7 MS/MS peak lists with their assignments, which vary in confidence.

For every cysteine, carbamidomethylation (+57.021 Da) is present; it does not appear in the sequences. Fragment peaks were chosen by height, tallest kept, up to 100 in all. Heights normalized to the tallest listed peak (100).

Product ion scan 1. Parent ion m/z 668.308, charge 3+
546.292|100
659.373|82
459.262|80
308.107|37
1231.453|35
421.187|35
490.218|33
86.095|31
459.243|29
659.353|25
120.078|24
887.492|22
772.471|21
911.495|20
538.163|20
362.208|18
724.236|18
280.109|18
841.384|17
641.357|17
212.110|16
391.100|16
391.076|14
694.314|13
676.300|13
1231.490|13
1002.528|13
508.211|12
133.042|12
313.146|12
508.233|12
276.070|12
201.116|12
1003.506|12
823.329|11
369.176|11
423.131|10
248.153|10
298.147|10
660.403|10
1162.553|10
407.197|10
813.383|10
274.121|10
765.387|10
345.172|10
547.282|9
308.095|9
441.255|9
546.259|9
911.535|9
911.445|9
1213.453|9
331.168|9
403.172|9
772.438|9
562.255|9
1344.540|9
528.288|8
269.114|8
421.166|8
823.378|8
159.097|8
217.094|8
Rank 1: CFLSWFCDDILSPNTK
Conf.: 99%
Share of listed intensity explained: 66%; Backbone bonds with an ion: 12 of 15; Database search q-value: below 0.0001; Protein match: DNA dC->dU-editing enzyme APOBEC-3C (APOBEC3C, Q9NRW3); Residues: 70-85; Measured neutral mass: 2001.902 Da; Order not fixed by the main ion series: C1-F2, N14-K16
Peak annotations:
362.208: y3
459.262: y4
546.292: y5
659.373: y6
772.471: y7
887.492: y8
1002.528: y9
1162.553: y10
308.107: b2
421.187: b3
508.233: b4
694.314: b5
841.384: b6
1231.453: b9
1344.540: b10
345.172: y3-NH3
441.255: y4-H2O
528.288: y5-H2O
641.357: y6-H2O
403.172: b3-H2O
490.218: b4-H2O
676.300: b5-H2O
823.378: b6-H2O
1213.453: b9-H2O
133.042: a1
280.109: a2
813.383: a6
274.121: internal SW
276.070: internal CD
538.163: internal FCDD
86.095: L/I immonium
120.078: F immonium

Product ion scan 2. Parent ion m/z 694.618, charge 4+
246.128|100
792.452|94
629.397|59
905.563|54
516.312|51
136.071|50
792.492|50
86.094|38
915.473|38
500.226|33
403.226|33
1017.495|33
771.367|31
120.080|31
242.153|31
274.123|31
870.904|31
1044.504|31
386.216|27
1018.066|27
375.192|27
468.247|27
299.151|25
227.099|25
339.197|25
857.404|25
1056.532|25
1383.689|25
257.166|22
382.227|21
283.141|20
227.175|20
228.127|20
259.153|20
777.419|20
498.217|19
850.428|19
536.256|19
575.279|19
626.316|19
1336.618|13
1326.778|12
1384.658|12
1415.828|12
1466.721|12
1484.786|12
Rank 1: CLPEIQGIFDRDPDTLLYLLQQK
Conf.: 90%
Share of listed intensity explained: 47%; Backbone bonds with an ion: 9 of 22; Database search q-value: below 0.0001; Protein match: Nuclear receptor-binding factor 2 (NRBF2, Q96F24); Residues: 126-148; Measured neutral mass: 2774.443 Da; Order not fixed by the main ion series: C1-L2, P3-E4, I5-Q6, G7-P13, D14-L16, Q21-K23
Peak annotations:
403.226: y3
516.312: y4
629.397: y5
792.452: y6
905.563: y7
1018.066: y17^2+
274.123: b2
500.226: b4
771.367: b13^2+
870.904: b15-NH3^2+
246.128: a2
227.175: internal LL
468.247: internal PEIQ
86.094: L/I immonium
120.080: F immonium

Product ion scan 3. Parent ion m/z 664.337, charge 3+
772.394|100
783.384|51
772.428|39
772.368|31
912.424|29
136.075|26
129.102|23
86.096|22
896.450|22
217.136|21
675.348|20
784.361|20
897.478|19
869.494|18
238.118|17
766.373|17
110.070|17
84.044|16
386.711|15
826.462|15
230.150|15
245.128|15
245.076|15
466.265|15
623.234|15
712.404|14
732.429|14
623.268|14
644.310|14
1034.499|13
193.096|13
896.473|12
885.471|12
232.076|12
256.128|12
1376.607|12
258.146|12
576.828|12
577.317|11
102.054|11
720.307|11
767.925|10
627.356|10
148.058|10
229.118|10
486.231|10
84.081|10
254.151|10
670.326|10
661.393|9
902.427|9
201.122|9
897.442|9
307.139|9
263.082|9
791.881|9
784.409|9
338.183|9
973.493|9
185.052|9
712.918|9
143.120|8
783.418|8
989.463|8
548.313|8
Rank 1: ACLDYPVTSVLPPASLCK
Conf.: 90%
Share of listed intensity explained: 33%; Backbone bonds with an ion: 6 of 17; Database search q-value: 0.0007; Protein match: Pituitary tumor-transforming gene 1 protein-interacting protein (PTTG1IP, P53801); Residues: 65-82; Measured neutral mass: 1989.989 Da; Order not fixed by the main ion series: A1-C2, L3-P6, V7-V10, P13-L16, C17-K18
Peak annotations:
307.139: y2
675.348: y6
338.183: y6^2+
772.394: y7
386.711: y7^2+
885.471: y8
232.076: b2
720.307: b6
129.102: y1-H2O
245.128: y4-H2O^2+
627.356: y12-H2O^2+
238.118: internal PAS-H2O
256.128: internal PAS
466.265: internal PPASL
84.081: K-NH3 immonium
86.096: L/I immonium
136.075: Y immonium

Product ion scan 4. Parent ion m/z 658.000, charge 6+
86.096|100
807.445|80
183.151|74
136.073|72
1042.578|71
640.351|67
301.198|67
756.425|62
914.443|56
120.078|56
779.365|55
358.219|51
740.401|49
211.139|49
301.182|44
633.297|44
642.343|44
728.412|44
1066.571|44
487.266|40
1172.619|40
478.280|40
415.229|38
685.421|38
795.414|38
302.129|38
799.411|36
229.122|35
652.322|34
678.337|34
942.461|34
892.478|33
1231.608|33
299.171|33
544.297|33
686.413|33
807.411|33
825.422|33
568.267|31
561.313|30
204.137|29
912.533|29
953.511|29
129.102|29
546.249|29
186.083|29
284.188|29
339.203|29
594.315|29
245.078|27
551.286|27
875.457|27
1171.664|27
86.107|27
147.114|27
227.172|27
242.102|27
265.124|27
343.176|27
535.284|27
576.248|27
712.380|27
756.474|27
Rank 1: KNPFGLVPVLENSQGQLIYESAITCEYLDEAYPGK
Conf.: 60%
Alternative assignments: none of these 40%
Measured neutral mass: 3941.956 Da
Peak annotations:
147.114: y1
204.137: y2
301.182: y3
535.284: y5
779.365: y7
487.266: b4
544.297: b5
129.102: y1-H2O
640.351: b6-NH3
299.171: internal GQL
86.096: L/I immonium
120.078: F immonium
136.073: Y immonium

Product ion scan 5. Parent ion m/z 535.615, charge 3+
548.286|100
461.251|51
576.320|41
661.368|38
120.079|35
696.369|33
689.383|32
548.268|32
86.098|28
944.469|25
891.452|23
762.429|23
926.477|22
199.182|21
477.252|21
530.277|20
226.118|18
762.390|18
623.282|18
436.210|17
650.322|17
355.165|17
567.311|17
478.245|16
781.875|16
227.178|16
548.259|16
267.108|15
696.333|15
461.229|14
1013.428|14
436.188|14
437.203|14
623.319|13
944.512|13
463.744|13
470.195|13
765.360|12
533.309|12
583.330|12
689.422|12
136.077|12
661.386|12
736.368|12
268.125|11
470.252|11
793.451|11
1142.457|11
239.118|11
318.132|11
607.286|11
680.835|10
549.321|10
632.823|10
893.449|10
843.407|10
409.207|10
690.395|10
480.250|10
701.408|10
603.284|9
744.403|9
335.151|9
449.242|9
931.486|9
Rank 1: LLDPQEFTLSGTQR
Conf.: 90%
Share of listed intensity explained: 44%; Backbone bonds with an ion: 7 of 13; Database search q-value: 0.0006; Protein match: Tenascin (TNC, P24821); Residues: 1569-1582; Measured neutral mass: 1603.823 Da; Order not fixed by the main ion series: D3-Q5, G11-R14
Peak annotations:
461.251: y4
548.286: y5
661.368: y6
762.429: y7
227.178: b2
567.311: b5
696.369: b6
944.469: b8
530.277: y5-H2O
744.403: y7-H2O
623.319: y11-H2O^2+
680.835: y12-H2O^2+
926.477: b8-H2O
199.182: a2
355.165: internal PQE
449.242: internal FTLS
470.195: internal DPQE
603.284: internal PQEFT
86.098: L/I immonium
120.079: F immonium

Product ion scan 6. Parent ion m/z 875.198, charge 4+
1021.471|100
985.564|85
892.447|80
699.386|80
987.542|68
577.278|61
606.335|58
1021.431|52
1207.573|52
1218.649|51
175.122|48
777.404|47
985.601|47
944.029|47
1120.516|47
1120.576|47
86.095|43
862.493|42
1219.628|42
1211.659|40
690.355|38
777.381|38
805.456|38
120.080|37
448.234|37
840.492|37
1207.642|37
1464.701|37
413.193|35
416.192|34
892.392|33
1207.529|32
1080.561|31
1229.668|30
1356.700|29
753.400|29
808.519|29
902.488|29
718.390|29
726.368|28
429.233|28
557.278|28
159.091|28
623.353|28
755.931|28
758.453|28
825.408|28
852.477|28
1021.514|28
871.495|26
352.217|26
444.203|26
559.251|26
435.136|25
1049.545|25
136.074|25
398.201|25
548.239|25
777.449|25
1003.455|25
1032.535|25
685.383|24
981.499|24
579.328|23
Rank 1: AVVHTHLLNPEWLVNYFGSLSVEDSLECLR
Conf.: 90%
Share of listed intensity explained: 36%; Backbone bonds with an ion: 12 of 29; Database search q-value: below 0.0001; Protein match: Clathrin heavy chain 1 (CLTC, Q00610); Residues: 639-668; Measured neutral mass: 3496.763 Da; Order not fixed by the main ion series: A1-N9, P10-E11, W12-V14, N15-F17, G18-L20, E23-D24, C28-L29
Peak annotations:
175.122: y1
448.234: y3
577.278: y4
690.355: y5
777.381: y6
1021.471: y8
1120.516: y9
1207.573: y10
1464.701: y13
985.564: b9
1211.659: b11
606.335: b11^2+
805.456: b14^2+
1003.455: y8-H2O
1080.561: b19-H2O^2+
86.095: L/I immonium
120.080: F immonium
136.074: Y immonium
159.091: W immonium

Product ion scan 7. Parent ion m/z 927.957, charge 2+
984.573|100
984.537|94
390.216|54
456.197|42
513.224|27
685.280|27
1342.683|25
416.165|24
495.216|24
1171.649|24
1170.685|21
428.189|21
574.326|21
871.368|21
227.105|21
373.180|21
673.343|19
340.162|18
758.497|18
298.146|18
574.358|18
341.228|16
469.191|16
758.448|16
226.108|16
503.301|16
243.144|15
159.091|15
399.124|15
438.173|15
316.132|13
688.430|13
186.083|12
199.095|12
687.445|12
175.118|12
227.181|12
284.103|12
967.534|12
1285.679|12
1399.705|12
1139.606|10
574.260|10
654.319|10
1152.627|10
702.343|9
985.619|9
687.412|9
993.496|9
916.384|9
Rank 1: [-17.0265]-QGTWGGDWPEALAISQR
Conf.: 99%
Share of listed intensity explained: 38%; Backbone bonds with an ion: 10 of 16; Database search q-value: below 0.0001; Protein match: IgG receptor FcRn large subunit p51 (FCGRT, P55899); Residues: 147-163; Measured neutral mass: 1853.899 Da; Order not fixed by the main ion series: Q1-W4, D7-W8, P9-E10, S15-Q16
Peak annotations:
175.118: y1
390.216: y3
503.301: y4
574.326: y5
687.412: y6
758.448: y7
984.537: y9
1285.679: y11
1342.683: y12
1399.705: y13
456.197: b4
373.180: y3-NH3
967.534: y9-NH3
1152.627: y10-H2O
438.173: b4-H2O
159.091: W immonium

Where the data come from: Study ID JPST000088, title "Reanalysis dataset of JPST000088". The biological source of the sample is Homo sapiens. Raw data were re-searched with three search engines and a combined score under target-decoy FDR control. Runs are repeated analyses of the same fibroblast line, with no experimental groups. The peptides come from proteins digested with trypsin. For these measurements the instrument was TripleTOF 5600.